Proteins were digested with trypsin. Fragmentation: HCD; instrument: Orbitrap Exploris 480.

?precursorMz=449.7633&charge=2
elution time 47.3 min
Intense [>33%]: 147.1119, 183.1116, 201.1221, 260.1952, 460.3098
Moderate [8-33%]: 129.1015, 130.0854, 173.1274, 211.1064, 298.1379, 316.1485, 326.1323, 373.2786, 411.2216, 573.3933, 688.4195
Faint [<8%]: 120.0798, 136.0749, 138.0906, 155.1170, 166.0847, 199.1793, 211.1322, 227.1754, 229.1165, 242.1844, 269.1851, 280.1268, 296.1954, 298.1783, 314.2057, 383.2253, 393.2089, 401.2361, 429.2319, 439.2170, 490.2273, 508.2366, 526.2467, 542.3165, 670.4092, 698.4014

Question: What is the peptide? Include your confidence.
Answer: [-17.0265]-QVDISLIK (prob. 99%)

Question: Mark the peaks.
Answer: 147.1119 y1; 260.1952 y2; 373.2786 y3; 460.3098 y4; 573.3933 y5; 688.4195 y6; 211.1064 b2; 326.1323 b3; 439.2170 b4; 526.2467 b5; 129.1015 y1-H2O; 130.0854 y1-NH3; 242.1844 y2-H2O; 670.4092 y6-H2O; 508.2366 b5-H2O; 183.1116 a2; 298.1379 a3; 411.2216 a4; 173.1274 IS-CO internal; 199.1793 LI-CO internal; 201.1221 IS internal; 227.1754 LI internal; 229.1165 DI internal; 296.1954 ISL-H2O internal; 314.2057 ISL internal; 316.1485 DIS internal; 429.2319 DISL internal

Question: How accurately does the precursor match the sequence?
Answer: With a calculated m/z of 449.7658, the error comes to -5.7 ppm.

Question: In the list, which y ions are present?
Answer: y1, y2, y3, y4, y5 and y6.